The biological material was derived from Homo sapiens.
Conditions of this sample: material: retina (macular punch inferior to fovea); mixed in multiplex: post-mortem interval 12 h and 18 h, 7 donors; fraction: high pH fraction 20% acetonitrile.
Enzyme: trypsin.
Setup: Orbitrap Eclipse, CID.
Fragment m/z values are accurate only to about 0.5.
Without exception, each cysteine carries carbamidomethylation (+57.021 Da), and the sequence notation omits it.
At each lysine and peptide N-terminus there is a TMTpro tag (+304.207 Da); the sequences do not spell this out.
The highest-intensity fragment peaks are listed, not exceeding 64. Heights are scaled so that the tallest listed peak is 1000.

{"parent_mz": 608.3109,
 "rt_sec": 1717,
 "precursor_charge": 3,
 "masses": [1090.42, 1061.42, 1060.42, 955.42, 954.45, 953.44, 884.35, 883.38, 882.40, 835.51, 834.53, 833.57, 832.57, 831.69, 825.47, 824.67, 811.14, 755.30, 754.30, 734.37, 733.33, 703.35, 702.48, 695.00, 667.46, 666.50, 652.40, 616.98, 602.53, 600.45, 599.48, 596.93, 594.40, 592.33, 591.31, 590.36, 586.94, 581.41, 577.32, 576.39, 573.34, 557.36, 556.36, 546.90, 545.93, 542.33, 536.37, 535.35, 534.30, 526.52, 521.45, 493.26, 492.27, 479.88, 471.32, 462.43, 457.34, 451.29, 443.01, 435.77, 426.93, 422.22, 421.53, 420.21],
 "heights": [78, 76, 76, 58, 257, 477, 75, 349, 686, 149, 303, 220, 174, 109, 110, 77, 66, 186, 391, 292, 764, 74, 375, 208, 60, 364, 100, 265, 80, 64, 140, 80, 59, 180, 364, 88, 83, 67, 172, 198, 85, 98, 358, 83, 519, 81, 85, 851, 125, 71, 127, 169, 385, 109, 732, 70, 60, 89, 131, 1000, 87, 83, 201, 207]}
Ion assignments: 420.21 b1; 435.77 b6²⁺; 471.32 b7²⁺; 492.27 y4; 493.26 y4 M+1; 534.30 b3; 535.35 b8²⁺; 545.93 y9²⁺; 591.31 y5; 592.33 y5 M+1; 602.53 precursor-H2O³⁺; 616.98 b9²⁺; 666.50 b10²⁺; 695.00 b11²⁺; 702.48 y13²⁺; 733.33 b5; 734.37 b5 M+1; 754.30 y6; 755.30 y6 M+1; 882.40 y7; 883.38 y7 M+1; 953.44 y8; 954.45 y8 M+1; 1090.42 y9
Plausible peptides:
- DGGAQHAQYVGPYR: high
Molecular formula: C74[13C]7H120N22[15N]2O24
Calculated monoisotopic mass: 1821.9083 Da
Mass error: +1.4 ppm
Cleavages seen: 9 of 13
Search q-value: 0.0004
Organism: Homo sapiens